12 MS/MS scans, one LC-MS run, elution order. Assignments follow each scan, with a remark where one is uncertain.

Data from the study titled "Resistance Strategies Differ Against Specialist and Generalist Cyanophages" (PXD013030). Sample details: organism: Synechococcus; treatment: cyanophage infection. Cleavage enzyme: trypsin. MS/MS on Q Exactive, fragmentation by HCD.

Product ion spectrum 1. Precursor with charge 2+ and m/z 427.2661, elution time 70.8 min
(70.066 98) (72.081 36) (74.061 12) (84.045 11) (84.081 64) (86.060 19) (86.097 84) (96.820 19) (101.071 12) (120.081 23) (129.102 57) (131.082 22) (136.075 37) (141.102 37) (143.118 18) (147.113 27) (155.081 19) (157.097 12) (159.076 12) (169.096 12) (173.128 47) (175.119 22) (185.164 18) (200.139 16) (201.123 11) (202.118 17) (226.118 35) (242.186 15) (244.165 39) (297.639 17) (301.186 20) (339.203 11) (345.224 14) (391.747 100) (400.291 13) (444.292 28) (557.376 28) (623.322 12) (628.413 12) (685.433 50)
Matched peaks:
immonium P	70.066
immonium V	72.081
immonium L/I	86.097
a_2	141.102
internal PG	155.081
b_2	169.096
y_1	175.119
b_3	226.118
internal PGAL	339.203
y_3	345.224
y_8^2+	391.747
y_4	444.292
y_5	557.376
y_6	628.413
y_7	685.433
Peptide matches:
1) APGALVVAR, very strong, 99%
Explained intensity: 51%
Precursor neutral mass: 852.518 Da

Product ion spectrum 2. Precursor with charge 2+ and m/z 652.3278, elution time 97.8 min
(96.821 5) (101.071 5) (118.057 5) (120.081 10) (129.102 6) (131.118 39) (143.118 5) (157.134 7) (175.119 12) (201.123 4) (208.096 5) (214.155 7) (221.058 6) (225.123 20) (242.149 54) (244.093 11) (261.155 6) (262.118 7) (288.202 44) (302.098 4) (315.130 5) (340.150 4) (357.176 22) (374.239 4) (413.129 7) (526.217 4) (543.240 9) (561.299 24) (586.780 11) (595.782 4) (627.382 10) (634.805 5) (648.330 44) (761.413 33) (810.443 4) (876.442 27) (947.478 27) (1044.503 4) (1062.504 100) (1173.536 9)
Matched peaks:
immonium Q	101.071
y_1	175.119
internal LS	201.123
a_2	214.155
b_2-NH3	225.123
b_2	242.149
internal QD	244.093
y_2	288.202
internal DAD	302.098
internal QDA	315.130
b_3-NH3	340.150
b_3	357.176
b_5-NH3	526.217
b_5	543.240
y_5	561.299
y_11-H2O^2+	586.780
y_11^2+	595.782
y_6	648.330
y_7	761.413
y_8	876.442
y_9	947.478
y_10-H2O	1044.503
y_10	1062.504
y_11-NH3	1173.536
Peptide matches:
1) LQDADLSGTDLR, very strong, 99%
Explained intensity: 79%
Precursor neutral mass: 1302.641 Da

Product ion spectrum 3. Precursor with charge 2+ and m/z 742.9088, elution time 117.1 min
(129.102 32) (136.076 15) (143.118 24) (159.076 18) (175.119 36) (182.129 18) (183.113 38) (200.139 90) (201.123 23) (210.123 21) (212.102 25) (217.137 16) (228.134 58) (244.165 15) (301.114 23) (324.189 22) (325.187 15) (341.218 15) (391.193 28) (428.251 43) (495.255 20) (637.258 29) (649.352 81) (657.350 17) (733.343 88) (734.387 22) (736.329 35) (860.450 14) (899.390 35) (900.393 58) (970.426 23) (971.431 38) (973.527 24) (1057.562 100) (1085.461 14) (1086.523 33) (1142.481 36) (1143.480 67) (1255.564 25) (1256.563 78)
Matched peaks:
y_1	175.119
b_4	428.251
precursor-NH3^2+	734.387
y_10	1057.562
Peptide matches:
1) KGELPQVSEALASR, weak, 60%
Precursor neutral mass: 1483.803 Da

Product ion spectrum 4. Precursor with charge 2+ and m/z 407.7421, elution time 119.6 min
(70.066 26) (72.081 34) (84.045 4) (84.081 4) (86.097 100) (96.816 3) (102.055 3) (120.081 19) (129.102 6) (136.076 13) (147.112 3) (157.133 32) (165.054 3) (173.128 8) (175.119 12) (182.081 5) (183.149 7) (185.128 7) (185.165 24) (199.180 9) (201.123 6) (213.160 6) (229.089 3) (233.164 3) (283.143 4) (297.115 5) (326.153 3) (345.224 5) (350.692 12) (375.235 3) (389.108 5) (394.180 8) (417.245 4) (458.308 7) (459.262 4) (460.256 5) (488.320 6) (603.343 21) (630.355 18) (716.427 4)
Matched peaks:
immonium L/I	86.097
a_2	157.133
y_1	175.119
b_2	185.128
y_3	345.224
y_4	458.308
y_6	630.355
Peptide matches:
1) LAGDLGLR, very strong, 98%
Explained intensity: 40%
Precursor neutral mass: 813.470 Da
Probable second peptide in the scan: VLDLLSR, charge 2, m/z 408.25; its peaks: b_2 213.160, y_3 375.235, y_4 488.320, y_5 603.343, y_6 716.427

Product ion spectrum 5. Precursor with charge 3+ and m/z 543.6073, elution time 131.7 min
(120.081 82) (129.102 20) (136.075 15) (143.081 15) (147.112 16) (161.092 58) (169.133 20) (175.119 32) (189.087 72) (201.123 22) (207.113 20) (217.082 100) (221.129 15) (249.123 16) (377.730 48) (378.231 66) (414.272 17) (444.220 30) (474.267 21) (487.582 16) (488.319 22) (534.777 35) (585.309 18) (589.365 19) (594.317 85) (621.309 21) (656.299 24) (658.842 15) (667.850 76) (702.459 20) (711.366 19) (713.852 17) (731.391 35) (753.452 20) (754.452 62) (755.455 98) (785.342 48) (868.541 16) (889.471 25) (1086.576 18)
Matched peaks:
y_1-H2O	129.102
y_1	147.112
b_4	444.220
b_6	656.299
y_6	731.391
b_7	785.342
Peptide matches:
1) RGETPDELNLEDLK, strong, 90%
Explained intensity: 12%
Precursor neutral mass: 1627.800 Da

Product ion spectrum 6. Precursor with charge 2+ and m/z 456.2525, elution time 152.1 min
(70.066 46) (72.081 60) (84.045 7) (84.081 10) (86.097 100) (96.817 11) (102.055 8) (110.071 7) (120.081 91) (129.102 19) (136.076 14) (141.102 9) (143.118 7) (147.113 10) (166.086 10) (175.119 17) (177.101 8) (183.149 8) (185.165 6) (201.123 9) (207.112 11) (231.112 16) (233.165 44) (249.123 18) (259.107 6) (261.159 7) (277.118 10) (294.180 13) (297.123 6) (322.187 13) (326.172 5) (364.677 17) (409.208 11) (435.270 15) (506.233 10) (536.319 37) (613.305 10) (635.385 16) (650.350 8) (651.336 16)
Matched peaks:
immonium V	72.081
immonium E-H2O	84.045
immonium L/I	86.097
a_1	102.055
immonium F	120.081
y_1	175.119
internal VT	201.123
internal LF-CO	233.165
a_2	249.123
b_2-H2O	259.107
internal LF	261.159
b_2	277.118
y_2	322.187
y_3	435.270
y_4	536.319
y_5	635.385
Peptide matches:
1) EFVTLFR, very strong, 99%
Explained intensity: 61%
Precursor neutral mass: 910.490 Da

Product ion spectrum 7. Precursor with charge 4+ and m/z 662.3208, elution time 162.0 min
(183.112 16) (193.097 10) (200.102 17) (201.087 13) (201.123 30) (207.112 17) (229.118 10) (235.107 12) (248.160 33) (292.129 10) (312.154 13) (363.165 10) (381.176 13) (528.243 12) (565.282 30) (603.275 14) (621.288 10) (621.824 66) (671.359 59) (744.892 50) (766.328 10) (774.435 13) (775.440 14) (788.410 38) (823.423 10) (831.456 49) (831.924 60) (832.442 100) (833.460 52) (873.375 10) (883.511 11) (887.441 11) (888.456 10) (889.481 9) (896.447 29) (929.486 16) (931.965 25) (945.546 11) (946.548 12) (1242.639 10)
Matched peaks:
internal AE	201.087
a_2	201.123
internal SF-CO	207.112
b_2	229.118
internal SF	235.107
y_2	248.160
internal SFG	292.129
b_3-H2O	312.154
y_10^2+	565.282
b_6-H2O	603.275
b_6	621.288
y_11^2+	621.824
y_12^2+	671.359
y_13^2+	744.892
y_14^2+	788.410
y_15^2+	831.924
y_16-H2O^2+	887.441
y_16^2+	896.447
y_17^2+	931.965
y_11	1242.639
Peptide matches:
1) EVTSFGYAESSFVLNNRPEAAETK, strong, 90%
Explained intensity: 57%
Precursor neutral mass: 2645.254 Da

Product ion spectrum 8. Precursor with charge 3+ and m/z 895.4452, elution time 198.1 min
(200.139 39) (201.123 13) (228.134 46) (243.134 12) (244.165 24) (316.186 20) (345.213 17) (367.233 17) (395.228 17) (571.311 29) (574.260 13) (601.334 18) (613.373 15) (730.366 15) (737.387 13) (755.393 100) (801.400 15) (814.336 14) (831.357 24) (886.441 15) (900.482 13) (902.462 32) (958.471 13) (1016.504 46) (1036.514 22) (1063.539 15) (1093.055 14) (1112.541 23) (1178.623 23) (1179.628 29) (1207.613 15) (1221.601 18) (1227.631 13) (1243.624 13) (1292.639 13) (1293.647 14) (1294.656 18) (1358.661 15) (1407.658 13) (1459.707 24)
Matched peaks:
a_2	200.139
internal LS	201.123
b_2	228.134
y_2	244.165
y_3	345.213
y_5	571.311
b_5	574.260
y_7-H2O	737.387
y_7	755.393
b_8-NH3	814.336
y_8	902.462
y_9	1016.504
b_11	1112.541
b_12-H2O	1207.613
y_11	1243.624
y_12	1358.661
y_13	1459.707
Peptide matches:
1) NLSC[Carbamidomethyl]VGAEPLAITDNLNFPSPETPK, very strong, 99%
Explained intensity: 55%
Precursor neutral mass: 2683.314 Da

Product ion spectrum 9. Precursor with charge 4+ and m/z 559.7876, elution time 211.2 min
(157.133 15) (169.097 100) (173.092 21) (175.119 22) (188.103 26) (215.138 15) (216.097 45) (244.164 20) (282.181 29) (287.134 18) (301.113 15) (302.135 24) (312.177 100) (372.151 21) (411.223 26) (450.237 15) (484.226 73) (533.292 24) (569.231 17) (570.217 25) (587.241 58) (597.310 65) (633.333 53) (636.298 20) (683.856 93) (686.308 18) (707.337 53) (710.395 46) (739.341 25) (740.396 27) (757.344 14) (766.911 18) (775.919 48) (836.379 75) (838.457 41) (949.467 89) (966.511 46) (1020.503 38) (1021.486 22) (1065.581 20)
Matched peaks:
internal TA	173.092
y_1	175.119
a_2	188.103
internal LT	215.138
b_2	216.097
b_3	287.134
internal GQD	301.113
internal TAE	302.135
y_2	312.177
internal AGQD	372.151
y_4	484.226
y_9^2+	533.292
b_6-H2O	569.231
b_6-NH3	570.217
b_6	587.241
y_5	597.310
y_11^2+	633.333
y_12^2+	683.856
b_7	686.308
y_6	710.395
b_8-H2O	739.341
y_13^2+	740.396
b_8	757.344
y_14-H2O^2+	766.911
y_14^2+	775.919
y_7	838.457
y_8	966.511
y_9	1065.581
Peptide matches:
1) NTAGQDVALTAEVQQLLGDHR, very strong, 99%
Explained intensity: 67%
Precursor neutral mass: 2235.121 Da

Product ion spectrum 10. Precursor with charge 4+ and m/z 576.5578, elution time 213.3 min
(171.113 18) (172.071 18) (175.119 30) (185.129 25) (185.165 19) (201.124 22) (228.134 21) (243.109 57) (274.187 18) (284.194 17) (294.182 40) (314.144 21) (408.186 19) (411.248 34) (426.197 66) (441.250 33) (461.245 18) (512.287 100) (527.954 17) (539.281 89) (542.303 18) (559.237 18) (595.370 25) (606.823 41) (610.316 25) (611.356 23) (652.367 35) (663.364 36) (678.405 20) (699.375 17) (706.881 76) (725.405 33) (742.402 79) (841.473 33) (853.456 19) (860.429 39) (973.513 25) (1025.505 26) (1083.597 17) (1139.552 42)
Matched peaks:
b_2	185.129
y_2	294.182
internal PDGGV	426.197
y_3	441.250
y_4	512.287
internal PDGGVI	539.281
b_7	610.316
y_5	611.356
y_6	725.405
y_7	853.456
y_9	1025.505
y_10	1139.552
Peptide matches:
1) ALPDGGVIINTLNGDQNVAFFK, strong, 90%
Explained intensity: 39%
Precursor neutral mass: 2302.202 Da

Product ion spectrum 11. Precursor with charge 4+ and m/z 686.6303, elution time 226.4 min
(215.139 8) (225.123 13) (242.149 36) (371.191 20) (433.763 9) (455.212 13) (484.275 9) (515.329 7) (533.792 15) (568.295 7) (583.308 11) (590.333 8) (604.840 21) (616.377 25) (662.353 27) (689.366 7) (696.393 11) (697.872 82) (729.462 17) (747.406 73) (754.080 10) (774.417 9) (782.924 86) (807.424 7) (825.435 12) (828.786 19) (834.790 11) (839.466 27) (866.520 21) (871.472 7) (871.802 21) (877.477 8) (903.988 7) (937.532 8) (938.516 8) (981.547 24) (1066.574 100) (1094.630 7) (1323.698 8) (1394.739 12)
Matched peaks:
internal LT	215.139
b_2-NH3	225.123
b_2	242.149
b_3	371.191
y_7^2+	433.763
internal PDLE	455.212
b_4	484.275
y_4	515.329
b_9^2+	533.792
internal PDLEI	568.295
b_10^2+	590.333
y_10^2+	604.840
y_5	616.377
y_11^2+	662.353
y_12^2+	697.872
y_6	729.462
y_13^2+	747.406
y_20^3+	754.080
y_14-NH3^2+	774.417
y_14^2+	782.924
b_7-NH3	807.424
b_15^2+	825.435
y_22^3+	834.790
y_15^2+	839.466
y_7	866.520
y_23^3+	877.477
y_16^2+	903.988
b_8	937.532
y_8	981.547
b_9	1066.574
y_9	1094.630
y_11	1323.698
y_12	1394.739
Peptide matches:
1) IQELKPDLEIAVADNLDHLTQLVR, very strong, 99%
Explained intensity: 90%
Precursor neutral mass: 2742.492 Da

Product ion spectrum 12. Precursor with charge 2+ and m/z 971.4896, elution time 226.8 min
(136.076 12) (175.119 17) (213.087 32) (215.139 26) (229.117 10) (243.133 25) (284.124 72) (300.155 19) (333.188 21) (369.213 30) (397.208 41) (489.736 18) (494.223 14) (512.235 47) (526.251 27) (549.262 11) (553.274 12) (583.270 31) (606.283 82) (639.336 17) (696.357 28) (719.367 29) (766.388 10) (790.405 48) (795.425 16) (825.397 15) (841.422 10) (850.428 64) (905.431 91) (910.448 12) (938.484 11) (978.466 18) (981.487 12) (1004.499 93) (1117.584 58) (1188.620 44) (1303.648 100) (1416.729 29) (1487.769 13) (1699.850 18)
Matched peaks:
y_1	175.119
internal PD	213.087
a_2	215.139
internal ID	229.117
b_2	243.133
internal PDA	284.124
internal DAI	300.155
y_3	333.188
internal PDAI	397.208
internal PDAID	512.235
b_5	526.251
y_5	549.262
internal PDAIDA	583.270
y_6	606.283
b_6	639.336
y_7	719.367
y_8	790.405
b_8	825.397
y_17-H2O^2+	841.422
y_17^2+	850.428
y_9	905.431
b_9	938.484
y_10	1004.499
y_11	1117.584
y_12	1188.620
y_13	1303.648
y_14	1416.729
y_15	1487.769
y_17	1699.850
Peptide matches:
1) LEPDAIDALVDAIGTDSAR, very strong, 99%
Explained intensity: 86%
Precursor neutral mass: 1940.965 Da